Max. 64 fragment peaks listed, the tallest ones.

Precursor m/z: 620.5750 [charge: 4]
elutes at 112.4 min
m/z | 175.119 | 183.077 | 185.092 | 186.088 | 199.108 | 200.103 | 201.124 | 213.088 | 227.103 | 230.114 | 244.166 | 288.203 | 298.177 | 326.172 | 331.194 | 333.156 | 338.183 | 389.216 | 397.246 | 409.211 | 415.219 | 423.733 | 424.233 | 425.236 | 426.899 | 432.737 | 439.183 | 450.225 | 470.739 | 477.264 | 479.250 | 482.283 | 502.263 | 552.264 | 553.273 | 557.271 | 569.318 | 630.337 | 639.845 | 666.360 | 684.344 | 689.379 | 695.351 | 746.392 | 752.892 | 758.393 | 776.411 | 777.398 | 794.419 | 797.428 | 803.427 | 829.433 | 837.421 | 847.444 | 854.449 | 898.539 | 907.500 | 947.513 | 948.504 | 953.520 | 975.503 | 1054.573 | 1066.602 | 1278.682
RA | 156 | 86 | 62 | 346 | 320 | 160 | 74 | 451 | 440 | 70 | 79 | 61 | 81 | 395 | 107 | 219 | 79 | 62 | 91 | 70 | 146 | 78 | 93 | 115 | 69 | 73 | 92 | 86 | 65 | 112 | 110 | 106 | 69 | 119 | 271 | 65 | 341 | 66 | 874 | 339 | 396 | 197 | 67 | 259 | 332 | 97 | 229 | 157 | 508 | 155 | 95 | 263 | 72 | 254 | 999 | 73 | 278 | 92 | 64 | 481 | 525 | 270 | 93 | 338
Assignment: AQGRYLGTQPEPDIVGLDSGHIR
Posterior probability: 99%
Mods: none | Molecular formula: C107H171N33O35 | Calculated mass: 2478.2615 Da | Intensity explained: 70% | Backbone bonds with an ion: 15 of 22 | Protein match: Thiosulfate sulfurtransferase (Tst, P52196) | Location: 184-206 | Measured neutral mass: 2478.271 Da | Residues the ladder does not order: A1-Q2, G3-L6, P10-E11, P12-D13, G20-H21
Peak assignments: 175.12 is y1 | 288.20 is y2 | 482.28 is y4 | 569.32 is y5 | 684.34 is y6 | 797.43 is y7 | 854.45 is y8 | 953.52 is y9 | 477.26 is y9^2 | 1066.60 is y10 | 1278.68 is y12 | 639.85 is y12^2 | 426.90 is y12^3 | 752.89 is y14^2 | 502.26 is y14^3 | 200.10 is b2 | 689.38 is b6 | 746.39 is b7 | 847.44 is b8 | 975.50 is b9 | 837.42 is y8-NH3 | 183.08 is b2-NH3 | 829.43 is b8-H2O | 415.22 is b8-H2O^2 | 479.25 is b9-H2O^2 | 947.51 is a9 | 185.09 is int PD-CO | 186.09 is int QG | 199.11 is int PE-CO | 213.09 is int PD | 227.10 is int PE | 230.11 is int TQ | 326.17 is int PDI | 439.18 is int PEPD | 552.26 is int PEPDI

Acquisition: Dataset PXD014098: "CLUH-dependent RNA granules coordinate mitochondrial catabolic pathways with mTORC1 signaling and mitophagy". Species of origin: Mus musculus. Digestion: trypsin. Recorded with HCD fragmentation (instrument: Q Exactive).